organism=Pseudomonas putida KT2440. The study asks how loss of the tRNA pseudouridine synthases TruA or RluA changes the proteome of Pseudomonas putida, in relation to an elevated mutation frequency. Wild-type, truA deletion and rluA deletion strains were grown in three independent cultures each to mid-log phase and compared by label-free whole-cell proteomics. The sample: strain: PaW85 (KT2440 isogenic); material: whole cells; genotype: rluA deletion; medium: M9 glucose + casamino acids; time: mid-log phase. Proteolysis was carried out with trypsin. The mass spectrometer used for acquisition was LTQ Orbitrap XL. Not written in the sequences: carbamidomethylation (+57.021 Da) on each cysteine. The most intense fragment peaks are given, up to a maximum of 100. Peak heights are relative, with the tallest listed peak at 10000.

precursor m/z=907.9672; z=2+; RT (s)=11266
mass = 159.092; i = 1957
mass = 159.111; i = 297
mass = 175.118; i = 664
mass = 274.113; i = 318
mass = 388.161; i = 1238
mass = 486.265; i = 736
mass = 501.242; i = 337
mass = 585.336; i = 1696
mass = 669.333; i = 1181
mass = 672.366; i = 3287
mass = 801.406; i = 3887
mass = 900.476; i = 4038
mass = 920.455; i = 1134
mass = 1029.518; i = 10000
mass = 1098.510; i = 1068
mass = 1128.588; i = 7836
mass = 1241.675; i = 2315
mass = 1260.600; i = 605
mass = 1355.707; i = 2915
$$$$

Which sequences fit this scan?
SVSWNLVEVESPELAR, almost certain, 99%

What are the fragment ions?
159.09 -> imm. W, 159.11 -> a2+, 175.12 -> y1+, 388.16 -> internal SWN, 501.24 -> internal SWNL, 585.34 -> y5+, 669.33 -> b6-H2O+, 672.37 -> y6+, 801.41 -> y7+, 900.48 -> y8+, 1029.52 -> y9+, 1128.59 -> y10+, 1241.68 -> y11+, 1355.71 -> y12+

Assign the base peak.
m/z 1029.518 is assigned as y9+, that is, the last 9 residues (EVESPELAR), charge 1+.

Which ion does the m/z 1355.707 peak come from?
The signal at m/z 1355.707 corresponds to y12+, namely the last 12 residues (NLVEVESPELAR), charge 1+.

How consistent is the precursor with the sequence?
From the calculated m/z, 907.9678, an error of -0.7 ppm follows.

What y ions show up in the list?
y1, y5, y6, y7, y8, y9, y10, y11 and y12.